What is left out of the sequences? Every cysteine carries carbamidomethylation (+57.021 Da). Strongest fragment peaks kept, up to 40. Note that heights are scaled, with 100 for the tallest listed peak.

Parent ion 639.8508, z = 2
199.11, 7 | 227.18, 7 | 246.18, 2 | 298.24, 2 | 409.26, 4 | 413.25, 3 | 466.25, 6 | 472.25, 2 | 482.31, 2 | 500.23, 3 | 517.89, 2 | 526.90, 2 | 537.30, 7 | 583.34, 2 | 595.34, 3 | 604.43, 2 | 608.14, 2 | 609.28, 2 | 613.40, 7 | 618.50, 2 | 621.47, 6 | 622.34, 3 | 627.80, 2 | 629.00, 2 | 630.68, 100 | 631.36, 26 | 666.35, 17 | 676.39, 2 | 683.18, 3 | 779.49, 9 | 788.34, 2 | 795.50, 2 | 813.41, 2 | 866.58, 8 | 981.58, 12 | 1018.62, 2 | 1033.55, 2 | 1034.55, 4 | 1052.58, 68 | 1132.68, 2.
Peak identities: y2 +VK 246.18, y3 +Y 409.26, y4 +G 466.25, y5 +A 537.30, y6 +E 666.35, y7 +I 779.49, y8 +S 866.58, y9 +D 981.58, y10 +A 1052.58, y10++ 526.90, y11++ +I 583.34, b2 +LI 227.18, b3 +A 298.24, b4 +D 413.25, b5 +S 500.23, b6 +I 613.40, b8 +EA 813.41, b10 +GY 1033.55, b11 +V 1132.68, y10-H2O 1034.55, b5-H2O 482.31, b6-H2O 595.34, b8-H2O 795.50, a2 199.11, a5 472.25, p-H2O++ 630.68
Possible peptides:
1) LIADSIEAGYVK [50%]
2) IIADSIEAGYVK [50%]
Mass alone cannot separate the I and L versions.
Measured neutral mass: 1277.687 Da

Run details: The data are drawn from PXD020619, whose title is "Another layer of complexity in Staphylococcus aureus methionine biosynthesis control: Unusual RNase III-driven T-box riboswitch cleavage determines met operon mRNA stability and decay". Sample: Staphylococcus aureus subsp. aureus str. Newman. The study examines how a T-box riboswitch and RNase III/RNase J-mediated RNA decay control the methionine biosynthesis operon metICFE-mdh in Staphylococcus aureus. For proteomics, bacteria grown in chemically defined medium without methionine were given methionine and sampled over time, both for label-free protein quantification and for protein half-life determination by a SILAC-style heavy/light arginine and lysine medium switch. Sample details: strain: Newman; material: cells; medium: chemically defined medium without methionine; treatment: methionine addition after methionine deprivation; dose: 10 mM methionine; time: 240 min after methionine addition; method: Orbitrap Elite, label-free. Digestion of the proteins employed trypsin. Fragmented using CID. Fragment m/z values are accurate only to about 0.5.